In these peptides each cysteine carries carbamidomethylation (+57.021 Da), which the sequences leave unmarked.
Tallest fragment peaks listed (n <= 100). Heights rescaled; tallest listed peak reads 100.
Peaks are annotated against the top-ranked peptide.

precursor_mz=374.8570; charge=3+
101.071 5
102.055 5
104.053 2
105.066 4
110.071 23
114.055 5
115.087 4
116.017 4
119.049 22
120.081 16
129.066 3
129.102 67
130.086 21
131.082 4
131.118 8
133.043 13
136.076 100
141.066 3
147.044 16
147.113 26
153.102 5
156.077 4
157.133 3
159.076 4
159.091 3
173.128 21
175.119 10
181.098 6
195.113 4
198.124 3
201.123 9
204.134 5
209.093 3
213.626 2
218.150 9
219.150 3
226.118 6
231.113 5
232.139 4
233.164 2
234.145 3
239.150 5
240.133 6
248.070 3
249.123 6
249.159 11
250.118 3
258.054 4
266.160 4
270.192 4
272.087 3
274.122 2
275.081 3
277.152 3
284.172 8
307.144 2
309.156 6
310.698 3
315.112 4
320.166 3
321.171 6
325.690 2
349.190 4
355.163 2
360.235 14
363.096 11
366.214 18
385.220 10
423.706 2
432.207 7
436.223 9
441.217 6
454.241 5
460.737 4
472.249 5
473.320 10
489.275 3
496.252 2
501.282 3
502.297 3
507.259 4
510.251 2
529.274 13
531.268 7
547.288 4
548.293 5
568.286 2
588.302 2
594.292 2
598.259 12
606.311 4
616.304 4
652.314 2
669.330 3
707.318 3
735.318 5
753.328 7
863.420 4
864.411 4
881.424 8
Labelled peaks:
Imm-M	104.05
y1-H2O	129.10
y1-NH3	130.09
y1	147.11
y2-NH3	201.12
y2	218.15
b2	270.19
y3	349.19
b3	385.22
y4	436.22
b4-H2O	454.24
b4	472.25
y5	507.26
b5	529.27
y6	594.29
b6	616.30
b7-H2O	669.33
Possible peptides:
- RLDSGSASMAK (firm)
Modifications: none
Formula: C44H79N15O17S
Error: -0.7 ppm
Intensity explained: 25%
Bonds covered: 9 of 10
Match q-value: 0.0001
From protein: Long-chain specific acyl-CoA dehydrogenase, mitochondrial (Acadl, P51174)
Protein positions: 359-369
Observed mass: 1121.549 Da

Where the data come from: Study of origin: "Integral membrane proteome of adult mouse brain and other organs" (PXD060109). Sampled organism(s): Mus musculus. Recorded for this sample: genotype: wild type; material: kidney; extract: integral membrane fraction (carbonate-extracted); time: adult. Peptides were produced with trypsin as the protease.